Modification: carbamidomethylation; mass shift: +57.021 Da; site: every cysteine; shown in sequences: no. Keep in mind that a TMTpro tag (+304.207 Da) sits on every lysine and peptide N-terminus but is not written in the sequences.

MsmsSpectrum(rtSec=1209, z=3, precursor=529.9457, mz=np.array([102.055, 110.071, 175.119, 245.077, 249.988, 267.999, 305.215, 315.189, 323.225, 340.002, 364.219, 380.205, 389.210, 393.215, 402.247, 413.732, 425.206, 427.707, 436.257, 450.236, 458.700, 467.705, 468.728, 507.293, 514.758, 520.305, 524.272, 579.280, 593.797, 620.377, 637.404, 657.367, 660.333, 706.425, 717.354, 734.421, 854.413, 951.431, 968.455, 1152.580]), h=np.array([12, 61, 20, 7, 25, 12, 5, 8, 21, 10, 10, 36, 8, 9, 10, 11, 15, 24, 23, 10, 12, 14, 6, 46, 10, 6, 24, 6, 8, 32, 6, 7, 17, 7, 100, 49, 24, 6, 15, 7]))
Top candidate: MALNHGEEQVR
How sure: confident
PTMs: only the fixed ones
Monoisotopic mass: 1586.8160 Da
Matched intensity: 66%
Cleavages seen: 8 of 10
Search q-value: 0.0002
Protein match: Bisphosphoglycerate mutase (Bpgm, P15327)
Residues: 103-113
Organism: Mus musculus
Observed mass: 1586.815 Da
Assignments: y6 at 717.354, imm. H at 110.071, b4 at 734.421, b2 at 507.293, b3 at 620.377, parent-17(3+) at 524.272, y7 at 854.413, y7(2+) at 427.707, b1 at 436.257, y1 at 175.119, y5 at 660.333, y8 at 968.455, imm. E at 102.055, y3 at 402.247, b8(2+) at 593.797, a4 at 706.425, y10 at 1152.580, y8-17 at 951.431, tag ion at 305.215

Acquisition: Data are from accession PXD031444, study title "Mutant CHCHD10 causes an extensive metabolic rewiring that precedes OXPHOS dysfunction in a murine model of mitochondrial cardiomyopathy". Species of origin: Mus musculus. Proteins were proteolysed with trypsin. The mass spectrometer used was Orbitrap Fusion Lumos, with HCD as the fragmentation method.